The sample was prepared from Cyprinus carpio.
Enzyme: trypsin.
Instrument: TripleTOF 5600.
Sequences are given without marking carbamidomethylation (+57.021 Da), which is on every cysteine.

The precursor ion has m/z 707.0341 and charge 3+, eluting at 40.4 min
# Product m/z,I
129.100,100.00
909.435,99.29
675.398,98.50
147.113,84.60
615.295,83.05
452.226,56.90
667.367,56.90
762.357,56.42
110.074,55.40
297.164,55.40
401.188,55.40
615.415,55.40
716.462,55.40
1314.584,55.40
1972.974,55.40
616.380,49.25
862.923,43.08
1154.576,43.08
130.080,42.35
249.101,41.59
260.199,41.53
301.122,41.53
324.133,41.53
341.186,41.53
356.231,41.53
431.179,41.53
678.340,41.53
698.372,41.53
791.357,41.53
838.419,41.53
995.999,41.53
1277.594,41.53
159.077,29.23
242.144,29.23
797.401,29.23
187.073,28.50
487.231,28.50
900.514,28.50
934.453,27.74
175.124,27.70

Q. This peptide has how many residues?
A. Its length is 17 residues.

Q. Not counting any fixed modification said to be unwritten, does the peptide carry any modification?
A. None.

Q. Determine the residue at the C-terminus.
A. It is lysine (K).

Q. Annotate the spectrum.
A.
- b7, 909.435
- y1, 147.113
- b5, 615.295
- b4, 452.226
- b6, 762.357
- immonium H, 110.074
- y5, 615.415
- y6, 716.462
- b16, 1972.974
- y2, 260.199
- int GEH, 324.133
- int KNI, 356.231
- y16^2, 995.999

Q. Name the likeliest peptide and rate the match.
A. KGEHYFFIDEHTKNILK, probability 99%

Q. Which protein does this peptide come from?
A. Epiplakin 1 (A0A8C2D8S8), residues 1733 to 1749; number of other genes with the same peptide: 1.

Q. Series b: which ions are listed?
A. b4, b5, b6, b7 and b16.

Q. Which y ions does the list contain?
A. y1, y2, y5, y6 and y16.